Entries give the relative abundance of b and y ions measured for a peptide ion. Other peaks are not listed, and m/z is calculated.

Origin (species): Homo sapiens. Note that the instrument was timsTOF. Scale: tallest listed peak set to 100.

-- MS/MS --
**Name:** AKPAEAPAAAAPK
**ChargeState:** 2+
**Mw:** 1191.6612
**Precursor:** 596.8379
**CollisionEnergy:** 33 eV
497.2718 ... 100 = b5
993.5364 ... 45 = y11
625.3668 ... 37 = y7
825.4465 ... 26 = y9
896.4836 ... 22 = y10
568.3090 ... 17 = b6
696.4039 ... 15 = y8
244.1656 ... 12 = y2
386.2398 ... 9 = y4
949.5101 ... 7 = b11
297.1921 ... 6 = b3
200.1394 ... 5 = b2
315.2027 ... 5 = y3
736.3988 ... 4 = b8
665.3617 ... 4 = b7
878.4730 ... 3 = b10
528.3140 ... 3 = y6
457.2769 ... 3 = y5
807.4359 ... 3 = b9

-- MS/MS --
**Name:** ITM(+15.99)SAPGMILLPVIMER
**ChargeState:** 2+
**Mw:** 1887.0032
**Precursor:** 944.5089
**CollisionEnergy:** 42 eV
520.2436 ... 100 = b5
1144.6105 ... 81 = b11
1368.7742 ... 69 = y12
1031.5264 ... 68 = b10
857.4913 ... 60 = y7
647.3545 ... 39 = y5
744.4073 ... 38 = y6
1241.6632 ... 30 = b12

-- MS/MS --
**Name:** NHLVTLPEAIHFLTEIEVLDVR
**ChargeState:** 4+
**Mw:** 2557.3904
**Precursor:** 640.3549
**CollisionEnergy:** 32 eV
389.2143 ... 100 = y3
858.4594 ... 60 = b15(2+)
565.3093 ... 58 = b5
613.3380 ... 57 = b11(2+)
979.5227 ... 56 = b17(2+)
941.0095 ... 52 = y16(2+)
975.5258 ... 51 = b9
274.1874 ... 49 = y2
365.1932 ... 49 = b3
678.3933 ... 42 = b6
915.0015 ... 42 = b16(2+)
793.9381 ... 40 = b14(2+)
464.2616 ... 40 = b4
1225.6688 ... 38 = b11
686.8723 ... 37 = b12(2+)
1029.0569 ... 36 = b18(2+)
1073.5837 ... 36 = y9
730.4094 ... 34 = y6
792.4432 ... 34 = y13(2+)
601.3668 ... 31 = y5
972.5360 ... 31 = y8
843.4935 ... 26 = y7
1186.6677 ... 25 = y10
827.9618 ... 23 = y14(2+)
502.2984 ... 17 = y4

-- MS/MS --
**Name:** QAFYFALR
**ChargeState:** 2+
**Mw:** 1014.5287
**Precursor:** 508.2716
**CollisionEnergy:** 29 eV
669.3719 ... 100 = y5
506.3085 ... 86 = y4
887.4774 ... 73 = y7
816.4403 ... 70 = y6
359.2401 ... 48 = y3
288.2030 ... 34 = y2
347.1714 ... 30 = b3

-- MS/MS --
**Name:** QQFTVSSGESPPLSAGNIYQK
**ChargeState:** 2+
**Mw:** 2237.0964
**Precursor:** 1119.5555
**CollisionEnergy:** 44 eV
1547.7700 ... 100 = y15
778.3730 ... 93 = b7
691.3409 ... 90 = b6
793.4203 ... 68 = y7
1634.8020 ... 62 = y16
438.2347 ... 58 = y3
1274.6740 ... 53 = y12
604.3090 ... 48 = b5
1051.4691 ... 44 = b10
505.2405 ... 43 = b4
880.4523 ... 39 = y8
1187.6418 ... 39 = y11
1460.7380 ... 25 = y14
964.4371 ... 20 = b9
1573.7493 ... 18 = b16

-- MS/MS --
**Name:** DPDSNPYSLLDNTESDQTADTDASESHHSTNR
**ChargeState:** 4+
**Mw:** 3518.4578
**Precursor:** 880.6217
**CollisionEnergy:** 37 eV
979.9072 ... 100 = y18(2+)
529.1889 ... 74 = b5
878.8777 ... 67 = y16(2+)
1094.9523 ... 56 = y20(2+)
814.8484 ... 54 = y15(2+)
728.8060 ... 53 = y13(2+)
328.1139 ... 51 = b3
671.2925 ... 48 = y12(2+)
1209.4873 ... 46 = y22(2+)
936.3912 ... 42 = y17(2+)
1102.5051 ... 42 = b10
764.3246 ... 38 = y14(2+)
1044.4285 ... 37 = y19(2+)
477.2416 ... 34 = y4
789.3050 ... 32 = b7
989.4211 ... 29 = b9
1151.9738 ... 26 = y21(2+)
415.1460 ... 25 = b4
876.3370 ... 25 = b8
838.3914 ... 24 = y7
614.3005 ... 22 = y5

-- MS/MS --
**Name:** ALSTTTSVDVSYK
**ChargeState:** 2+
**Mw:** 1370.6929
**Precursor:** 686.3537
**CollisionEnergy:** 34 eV
310.1761 ... 100 = y2
272.1605 ... 70 = b3
1187.5790 ... 64 = y11
999.4993 ... 57 = y9
797.4039 ... 47 = y7
1100.5470 ... 38 = y10
373.2082 ... 34 = b4
1062.5314 ... 28 = b11
1225.5947 ... 26 = b12
1300.6631 ... 12 = y12

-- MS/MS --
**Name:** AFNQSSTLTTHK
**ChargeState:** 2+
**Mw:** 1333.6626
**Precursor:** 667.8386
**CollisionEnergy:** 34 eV
548.2463 ... 100 = b5
284.1717 ... 89 = y2
787.4308 ... 82 = y7
385.2194 ... 82 = y3
1002.5214 ... 77 = y9
700.3988 ... 64 = y6
1116.5643 ... 58 = y10
461.2143 ... 57 = b4
486.2671 ... 55 = y4
599.3511 ... 55 = y5
874.4629 ... 47 = y8
333.1557 ... 41 = b3
1051.5055 ... 31 = b10

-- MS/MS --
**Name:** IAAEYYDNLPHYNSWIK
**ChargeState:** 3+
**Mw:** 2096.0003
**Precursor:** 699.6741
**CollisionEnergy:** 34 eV
856.9070 ... 100 = y13(2+)
1044.5261 ... 91 = y8
775.3754 ... 67 = y12(2+)
956.9468 ... 63 = y15(2+)
693.8437 ... 56 = y11(2+)
636.3302 ... 46 = y10(2+)
548.2715 ... 45 = b5
992.4654 ... 44 = y16(2+)
919.4127 ... 40 = b15(2+)
533.3082 ... 39 = y4
921.4283 ... 39 = y14(2+)
947.4734 ... 39 = y7
522.7667 ... 36 = y8(2+)
1386.6801 ... 30 = y11
260.1969 ... 29 = y2
256.1656 ... 27 = b3
446.2762 ... 26 = y3
579.3087 ... 25 = y9(2+)
810.4145 ... 25 = y6
385.2082 ... 21 = b4
940.4047 ... 15 = b8
826.3618 ... 14 = b7
1271.6531 ... 14 = y10
647.3511 ... 13 = y5

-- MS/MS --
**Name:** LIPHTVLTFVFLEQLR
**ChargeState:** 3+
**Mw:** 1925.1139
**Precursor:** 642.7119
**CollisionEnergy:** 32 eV
658.3882 ... 100 = y5
545.3042 ... 64 = y4
805.4567 ... 36 = y6
875.5349 ... 26 = b8
904.5251 ... 25 = y7
416.2616 ... 21 = y3
461.2871 ... 19 = b4
561.3395 ... 18 = b10(2+)
452.7662 ... 17 = y7(2+)
403.2320 ... 16 = y6(2+)
634.8737 ... 15 = b11(2+)
774.4872 ... 14 = b7
661.4032 ... 14 = b6
511.8053 ... 13 = b9(2+)
1051.5935 ... 10 = y8
438.2711 ... 10 = b8(2+)
801.9537 ... 10 = y13(2+)
876.5084 ... 10 = b15(2+)
1465.8413 ... 9 = y12
1121.6718 ... 9 = b10
1268.7401 ... 9 = b11
562.3348 ... 8 = b5
288.2030 ... 8 = y2
691.4158 ... 8 = b12(2+)
1152.6411 ... 5 = y9
1265.7252 ... 5 = y10
1022.6033 ... 4 = b9

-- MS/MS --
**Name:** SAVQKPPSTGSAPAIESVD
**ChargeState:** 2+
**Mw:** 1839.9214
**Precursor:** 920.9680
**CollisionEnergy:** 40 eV
258.1448 ... 100 = b3
730.3618 ... 96 = y7
1521.7908 ... 83 = b16
449.1878 ... 74 = y4
514.2984 ... 73 = b5
1111.5742 ... 71 = b12
1040.5371 ... 61 = b11
1327.6376 ... 61 = y14
611.3511 ... 59 = b6
1279.6641 ... 47 = b14
386.2034 ... 46 = b4
1392.7482 ... 46 = b15
795.4359 ... 40 = b8
1455.7325 ... 35 = y15

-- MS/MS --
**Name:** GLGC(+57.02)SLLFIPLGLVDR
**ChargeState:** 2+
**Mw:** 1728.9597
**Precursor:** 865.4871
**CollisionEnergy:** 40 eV
769.4567 ... 100 = y7
961.5176 ... 88 = b9
1142.6932 ... 76 = y10
1029.6091 ... 62 = y9
882.5407 ... 48 = y8
290.1459 ... 43 = y2
588.2810 ... 35 = b6
848.4335 ... 32 = b8
475.1970 ... 30 = b5
1341.7599 ... 30 = b13
672.4039 ... 26 = y6
388.1649 ... 23 = b4
1171.6544 ... 21 = b11
389.2143 ... 21 = y3
701.3651 ... 19 = b7
502.2984 ... 17 = y4
559.3198 ... 15 = y5
1342.8093 ... 15 = y12
1255.7772 ... 14 = y11

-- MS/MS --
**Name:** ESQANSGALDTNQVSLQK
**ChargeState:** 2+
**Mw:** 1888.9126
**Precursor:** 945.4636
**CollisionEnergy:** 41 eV
388.2554 ... 100 = y3
1032.5320 ... 85 = y9
617.2526 ... 82 = b6
416.1776 ... 76 = b4
745.3111 ... 68 = b8
530.2205 ... 64 = b5
917.5051 ... 64 = y8
275.1714 ... 62 = y2
345.1405 ... 60 = b3
475.2875 ... 58 = y4
816.4574 ... 58 = y7
858.3952 ... 54 = b9
973.4221 ... 50 = b10
1415.6398 ... 50 = b14
1145.6161 ... 46 = y10
1474.7496 ... 44 = y14
702.4145 ... 43 = y6
574.3559 ... 42 = y5
1216.6532 ... 40 = y11
1074.4698 ... 38 = b11
1316.5713 ... 32 = b13
1360.7067 ... 32 = y13
1273.6747 ... 23 = y12

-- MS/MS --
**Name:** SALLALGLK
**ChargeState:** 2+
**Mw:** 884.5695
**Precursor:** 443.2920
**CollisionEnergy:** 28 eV
614.4236 ... 100 = y6
501.3395 ... 90 = y5
430.3024 ... 30 = y4
260.1969 ... 28 = y2
727.5076 ... 25 = y7
385.2445 ... 24 = b4
272.1605 ... 22 = b3
317.2183 ... 22 = y3
456.2816 ... 17 = b5
798.5447 ... 8 = y8